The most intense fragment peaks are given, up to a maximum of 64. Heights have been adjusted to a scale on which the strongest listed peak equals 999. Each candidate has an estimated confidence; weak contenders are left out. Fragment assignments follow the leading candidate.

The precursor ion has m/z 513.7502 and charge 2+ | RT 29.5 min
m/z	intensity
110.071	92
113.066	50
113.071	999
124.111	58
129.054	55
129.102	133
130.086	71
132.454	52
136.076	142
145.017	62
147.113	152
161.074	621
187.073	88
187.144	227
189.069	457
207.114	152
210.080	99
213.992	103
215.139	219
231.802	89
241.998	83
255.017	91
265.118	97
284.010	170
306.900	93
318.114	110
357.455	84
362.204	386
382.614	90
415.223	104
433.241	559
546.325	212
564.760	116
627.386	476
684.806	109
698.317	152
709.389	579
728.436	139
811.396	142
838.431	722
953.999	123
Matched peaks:
y_7: 838.431
a_2: 161.074
y_6: 709.389
y_4: 433.241
b_2: 189.069
y_3: 362.204
y_5: 546.325
y_1: 147.113
immonium Y: 136.076
y_1-H2O: 129.102
b_3: 318.114
y_1-NH3: 130.086
Suggested sequence: GMEYLASQK (near certain)
Mods: none
Molecular formula: C44H71N11O15S
Theoretical neutral mass: 1025.4852 Da
Intensity explained: 48%
Backbone bonds with an ion: 6 of 8

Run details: Biological source: Homo sapiens. Protease for the digest: trypsin. Peptides were fragmented with HCD.